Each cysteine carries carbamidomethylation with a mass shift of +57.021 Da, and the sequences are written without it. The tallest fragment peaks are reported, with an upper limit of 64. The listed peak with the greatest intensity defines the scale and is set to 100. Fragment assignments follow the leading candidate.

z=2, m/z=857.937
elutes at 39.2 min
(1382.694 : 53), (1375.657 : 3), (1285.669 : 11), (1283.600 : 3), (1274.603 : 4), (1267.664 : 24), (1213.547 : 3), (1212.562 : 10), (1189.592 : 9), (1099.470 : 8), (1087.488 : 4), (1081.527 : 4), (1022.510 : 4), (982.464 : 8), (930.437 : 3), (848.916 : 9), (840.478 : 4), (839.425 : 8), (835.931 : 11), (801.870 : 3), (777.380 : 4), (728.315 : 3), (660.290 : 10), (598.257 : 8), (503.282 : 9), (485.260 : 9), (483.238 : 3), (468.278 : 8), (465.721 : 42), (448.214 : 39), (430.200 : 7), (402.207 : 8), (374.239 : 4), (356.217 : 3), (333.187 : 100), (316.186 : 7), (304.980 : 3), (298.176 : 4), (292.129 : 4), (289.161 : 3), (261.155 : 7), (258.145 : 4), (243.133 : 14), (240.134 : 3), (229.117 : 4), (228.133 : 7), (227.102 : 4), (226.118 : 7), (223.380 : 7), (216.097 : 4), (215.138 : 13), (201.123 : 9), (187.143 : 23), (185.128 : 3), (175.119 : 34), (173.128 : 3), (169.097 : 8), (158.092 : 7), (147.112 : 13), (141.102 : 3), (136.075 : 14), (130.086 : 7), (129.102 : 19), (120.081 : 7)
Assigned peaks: y1 +R (175.119), y3 +TG (333.187), y4 +N(+0.98) (448.214), y6 +PD (660.290), y9 +GGR (930.437), y9++ (465.721), b2 +TI (215.138), b3 +T (316.186), b13 (1267.664), b14 +N(+0.98) (1382.694), y1-NH3 (158.092), y4-H2O (430.200), y11-NH3 (1099.470), y12-NH3 (1212.562), y13-NH3 (1283.600), b3-H2O (298.176), b5-H2O (468.278), a2 (187.143), int. TV-CO (173.128), int. AL (185.128), int. TV (201.123)
Rank 1: TITVALADGGRPDN(+0.98)TGR
Reliability: 90%
Next best: none in contention
Elemental formula: C70H119N23O27
Theoretical neutral mass: 1713.8646 Da
Share of listed intensity explained: 60%
Bonds covered: 7 of 16
Source protein: Alanine--tRNA ligase, cytoplasmic (Aars1, Q8BGQ7)
Neutral mass: 1713.859 Da
Order not shown by the fragments: T1-I2, V4-D8, G9-R11, P12-D13, T15-G16

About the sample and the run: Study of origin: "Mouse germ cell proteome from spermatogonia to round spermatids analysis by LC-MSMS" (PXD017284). Sample from Mus musculus. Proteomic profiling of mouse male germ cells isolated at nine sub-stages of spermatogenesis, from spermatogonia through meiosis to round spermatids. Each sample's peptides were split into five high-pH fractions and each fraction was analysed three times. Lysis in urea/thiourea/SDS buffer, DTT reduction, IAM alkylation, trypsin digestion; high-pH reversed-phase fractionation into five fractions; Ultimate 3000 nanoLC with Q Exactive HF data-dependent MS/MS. The proteins were cleaved with trypsin. Note that the data were acquired on Q Exactive HF with HCD fragmentation.